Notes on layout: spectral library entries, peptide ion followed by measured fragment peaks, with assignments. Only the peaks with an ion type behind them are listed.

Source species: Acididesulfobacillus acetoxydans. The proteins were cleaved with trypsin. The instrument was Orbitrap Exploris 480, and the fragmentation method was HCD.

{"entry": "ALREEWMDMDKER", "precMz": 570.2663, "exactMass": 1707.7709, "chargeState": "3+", "ms2": [[104.054, 0.668, "imm(M)"], [175.120, 0.852, "y1"], [547.290, 0.439, "y4"], [599.324, 0.650, "b5"], [678.328, 0.458, "y5"], [785.400, 0.591, "b6"], [793.353, 1.000, "y6"], [1031.464, 0.461, "b8"]]}
Conf.: 99%